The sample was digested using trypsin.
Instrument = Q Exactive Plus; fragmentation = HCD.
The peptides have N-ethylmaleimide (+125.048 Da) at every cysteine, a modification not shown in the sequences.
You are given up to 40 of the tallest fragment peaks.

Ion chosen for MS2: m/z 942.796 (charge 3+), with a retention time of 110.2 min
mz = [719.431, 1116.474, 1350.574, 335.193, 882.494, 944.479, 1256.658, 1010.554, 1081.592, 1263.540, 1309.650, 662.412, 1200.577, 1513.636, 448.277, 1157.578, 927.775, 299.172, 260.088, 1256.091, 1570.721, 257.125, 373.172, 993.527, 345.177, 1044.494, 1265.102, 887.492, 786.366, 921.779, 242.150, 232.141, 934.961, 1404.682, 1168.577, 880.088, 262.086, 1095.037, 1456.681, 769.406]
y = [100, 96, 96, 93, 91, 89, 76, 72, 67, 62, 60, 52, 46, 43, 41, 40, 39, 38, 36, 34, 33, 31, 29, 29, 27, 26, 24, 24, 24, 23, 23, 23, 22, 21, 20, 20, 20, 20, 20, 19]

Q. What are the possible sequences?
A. GLQQGTTDKDLVNM[Oxidation]CAQYGTIISTK
Match probability: 0.99

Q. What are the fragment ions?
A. 335.193 (y3), 448.277 (y4), 662.412 (y6), 719.431 (y7), 882.494 (y8), 1010.554 (y9), 1081.592 (y10), 1309.650 (y11), 1456.681 (y12), 1570.721 (y13), 1200.577 (y21 2+), 299.172 (b3), 1044.494 (b10), 1157.578 (b11), 1256.658 (b12), 993.527 (y9-NH3), 1168.577 (y21-CH4SO 2+), 1256.091 (y22-NH3 2+), 242.150 (internal LQ), 257.125 (internal QQ), 262.086 (internal NM[Oxidation]), 345.177 (internal TDK)

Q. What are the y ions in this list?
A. y3, y4, y6, y7, y8, y9, y10, y11, y12, y13 and y21.